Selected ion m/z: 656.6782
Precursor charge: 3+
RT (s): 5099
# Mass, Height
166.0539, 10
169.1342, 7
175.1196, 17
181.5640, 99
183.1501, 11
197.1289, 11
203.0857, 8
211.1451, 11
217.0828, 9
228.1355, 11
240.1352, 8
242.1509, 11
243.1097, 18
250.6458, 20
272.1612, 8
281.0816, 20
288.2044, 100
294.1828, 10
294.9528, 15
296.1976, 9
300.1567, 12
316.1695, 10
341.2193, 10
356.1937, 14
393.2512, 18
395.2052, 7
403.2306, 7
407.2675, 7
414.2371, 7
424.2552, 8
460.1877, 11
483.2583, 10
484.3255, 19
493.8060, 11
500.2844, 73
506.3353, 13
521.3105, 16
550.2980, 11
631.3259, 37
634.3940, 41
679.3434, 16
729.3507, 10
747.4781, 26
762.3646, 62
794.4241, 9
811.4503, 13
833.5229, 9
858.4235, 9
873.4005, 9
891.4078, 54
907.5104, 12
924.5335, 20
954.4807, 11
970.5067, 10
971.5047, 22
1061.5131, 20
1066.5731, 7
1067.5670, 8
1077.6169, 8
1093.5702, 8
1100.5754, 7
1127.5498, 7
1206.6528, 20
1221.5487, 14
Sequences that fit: {"IPPVVQLC[Carbamidomethyl]K[Acetyl]EMMPDIR": "99%"}
Molecular formula: C86H146N22O24S3; Calculated mass: 1967.0042 Da; Precursor mass error: +4.3 ppm; Intensity explained: 63%; Backbone bonds with an ion: 13 of 15; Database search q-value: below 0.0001; From protein: Nuclear cap-binding protein complex subunit 1 (STO1, P34160); Residues: 29-44; Species: Saccharomyces cerevisiae; Measured neutral mass: 1967.013 Da; Order not fixed by the main ion series: I1-P2, P3-V4
Matched peaks: 169.1342 PV-CO internal; 175.1196 y1; 183.1501 a2; 197.1289 PV internal; 211.1451 b2; 228.1355 VQ internal; 242.1509 QL internal; 250.6458 y4^2; 272.1612 K[Acetyl]E-CO internal; 288.2044 y2; 294.1828 PPV internal; 296.1976 PVV internal; 300.1567 K[Acetyl]E internal; 316.1695 y5^2; 341.2193 VQL internal; 393.2512 PPVV internal; 403.2306 y3; 407.2675 b4; 424.2552 PVVQ internal; 460.1877 C[Carbamidomethyl]K[Acetyl]E internal; 483.2583 y4-NH3; 500.2844 y4; 506.3353 b5; 521.3105 PPVVQ internal; 631.3259 y5; 634.3940 b6; 747.4781 b7; 762.3646 y6; 873.4005 y7-H2O; 891.4078 y7; 907.5104 b8; 1061.5131 y8; 1077.6169 b9; 1206.6528 b10; 1221.5487 y9

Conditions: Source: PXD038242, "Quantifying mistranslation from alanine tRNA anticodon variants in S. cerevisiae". The origin of the sample is Saccharomyces cerevisiae. Recorded for this sample: material: cells; medium: medium lacking leucine and uracil. Proteolysis: trypsin. The instrument in this experiment was Orbitrap Eclipse; ions were fragmented by HCD.